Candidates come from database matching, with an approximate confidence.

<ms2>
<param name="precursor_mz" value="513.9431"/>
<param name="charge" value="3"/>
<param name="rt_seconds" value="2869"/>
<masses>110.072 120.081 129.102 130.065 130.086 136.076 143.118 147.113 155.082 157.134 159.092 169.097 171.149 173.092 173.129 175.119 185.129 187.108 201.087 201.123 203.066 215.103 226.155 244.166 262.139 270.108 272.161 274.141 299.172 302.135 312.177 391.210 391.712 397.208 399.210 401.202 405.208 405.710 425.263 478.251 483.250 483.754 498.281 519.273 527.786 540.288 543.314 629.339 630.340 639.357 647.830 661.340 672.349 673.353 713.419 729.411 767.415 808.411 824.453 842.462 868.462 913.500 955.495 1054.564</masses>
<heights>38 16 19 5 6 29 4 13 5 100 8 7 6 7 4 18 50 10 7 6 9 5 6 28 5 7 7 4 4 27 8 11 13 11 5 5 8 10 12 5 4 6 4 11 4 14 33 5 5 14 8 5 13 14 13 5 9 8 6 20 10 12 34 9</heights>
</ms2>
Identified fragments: 157.134 a2, 185.129 b2, 110.072 Imm-H, 955.495 y8, 244.166 a3, 302.135 int(SDV), 175.119 y1, 540.288 y4, 639.357 y5, 425.263 y3, 519.273 y9-NH3++, 187.108 int(VS), 868.462 y7, 203.066 int(SD), 767.415 y6, 1054.564 y9, 312.177 y2, 169.097 int(VS-H2O), 272.161 b3, 201.123 int(LS), 401.202 int(SDVV), 215.103 int(DV), 478.251 y8++, 173.129 int(LS-CO), 527.786 y9++
Best hit: ALSDVVSTQVDIHR
Match probability: 0.99
Modified residues: none | Precursor error: +1.4 ppm | Share of listed intensity explained: 55% | Bond coverage: 11 of 13 | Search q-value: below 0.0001 | From protein: tRNA N6-adenosine threonylcarbamoyltransferase (tsaD, Q1DAP3) | Protein positions: 24-37 | Species: Myxococcus xanthus | Order not shown by the fragments: A1-L2, D4-V5
Likely interfering peptide: LAEGLPALDK [z=2] - 147.113 y1, 262.139 y2, 543.314 y5, 713.419 y7, 842.462 y8, 913.500 y9

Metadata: The sample was obtained from Myxococcus xanthus DK 1622. Sample details: strain: DK1622 derivative. The protein sample was treated with trypsin for digestion. Which instrument? Q Exactive.